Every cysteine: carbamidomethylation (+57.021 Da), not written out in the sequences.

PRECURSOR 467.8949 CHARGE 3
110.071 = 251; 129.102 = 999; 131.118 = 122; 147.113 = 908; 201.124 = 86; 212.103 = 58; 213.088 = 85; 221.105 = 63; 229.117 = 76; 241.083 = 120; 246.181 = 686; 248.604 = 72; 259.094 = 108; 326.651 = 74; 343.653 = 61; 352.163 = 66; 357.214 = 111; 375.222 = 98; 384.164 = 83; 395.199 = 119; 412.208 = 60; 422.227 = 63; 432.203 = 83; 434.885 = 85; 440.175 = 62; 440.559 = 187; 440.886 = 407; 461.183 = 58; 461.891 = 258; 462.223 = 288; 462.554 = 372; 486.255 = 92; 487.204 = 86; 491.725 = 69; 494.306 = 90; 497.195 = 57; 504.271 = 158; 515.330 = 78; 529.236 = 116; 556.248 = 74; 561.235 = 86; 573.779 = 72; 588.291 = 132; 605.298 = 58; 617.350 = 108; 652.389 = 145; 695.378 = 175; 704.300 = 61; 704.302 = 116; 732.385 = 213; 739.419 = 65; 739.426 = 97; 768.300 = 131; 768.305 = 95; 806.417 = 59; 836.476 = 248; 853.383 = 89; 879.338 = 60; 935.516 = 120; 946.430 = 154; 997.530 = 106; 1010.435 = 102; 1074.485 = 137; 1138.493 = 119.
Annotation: 129.102 (y1-H2O); 147.113 (y1); 246.181 (y2); 462.554 (precursor-NH3^3+ iso1); 462.223 (precursor-NH3^3+); 461.891 (precursor-H2O^3+); 110.071 (imm. H); 504.271 (y4); 768.300 (b6-NH3); 241.083 (b2-NH3); 1138.493 (b9-H2O); 357.214 (y3-H2O); 259.094 (int. EE); 617.350 (y5); 997.530 (y8); 375.222 (y3); 486.255 (y4-H2O); 487.204 (int. DLEE); 201.124 (int. DL-CO); 384.164 (b6-H2O^2+); 229.117 (int. DL); 326.651 (b5-H2O^2+); 422.227 (y7-NH3^2+)
Peptide candidates:
* QEM[Oxidation]HKDLEEVK | 99%
PTMs: oxidation on M3
Elemental formula: C58H96N16O22S
Mass error: +1.6 ppm
Backbone bonds with an ion: 6 of 10
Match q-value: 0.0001
Taxon: Bos taurus
Residues whose order the peaks leave open: Q1-M3, H4-D6

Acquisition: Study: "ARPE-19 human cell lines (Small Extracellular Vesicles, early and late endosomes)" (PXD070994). Source organism: Homo sapiens. Experimental condition: strain: ARPE-19; material: small extracellular vesicles. The proteins underwent trypsin digestion. Instrument | Q Exactive HF.